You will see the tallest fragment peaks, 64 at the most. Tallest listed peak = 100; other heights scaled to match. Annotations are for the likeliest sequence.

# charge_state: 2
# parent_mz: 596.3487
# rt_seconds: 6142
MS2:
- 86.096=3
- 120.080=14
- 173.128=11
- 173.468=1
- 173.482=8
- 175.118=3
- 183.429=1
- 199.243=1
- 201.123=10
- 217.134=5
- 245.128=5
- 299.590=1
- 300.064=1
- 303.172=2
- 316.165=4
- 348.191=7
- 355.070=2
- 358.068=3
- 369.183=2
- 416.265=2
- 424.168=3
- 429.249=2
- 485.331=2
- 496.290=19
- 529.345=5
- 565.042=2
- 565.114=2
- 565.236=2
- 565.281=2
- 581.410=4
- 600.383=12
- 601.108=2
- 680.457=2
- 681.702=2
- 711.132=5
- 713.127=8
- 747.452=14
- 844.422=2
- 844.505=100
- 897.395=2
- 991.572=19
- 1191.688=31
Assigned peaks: 175.118 is y1; 416.265 is y3; 529.345 is y4; 600.383 is y5; 747.452 is y6; 844.505 is y7; 991.572 is y8; 496.290 is y8^2+; 201.123 is b2; 348.191 is b3; 173.128 is a2; 1191.688 is precursor; 217.134 is int. FP-CO; 245.128 is int. FP; 316.165 is int. PFA; 429.249 is int. PFAL; 86.096 is immonium L/I; 120.080 is immonium F
Interpretation: SLFPFALLQR (0.99)
Monoisotopic mass: 1190.6812 Da | Matched intensity: 81% | Order not fixed by the main ion series: S1-L2, L8-Q9

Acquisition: Species: Homo sapiens. Sample conditions: run type: fraction series; strain: SK-N-MC expressing HLA-A*02:01; material: cells; health: Ewing sarcoma; treatment: untreated; extract: HLA class I peptides (bb7.2 immunoprecipitation); fraction: 10. Undigested sample; no protease applied. Source instrument: Orbitrap Fusion.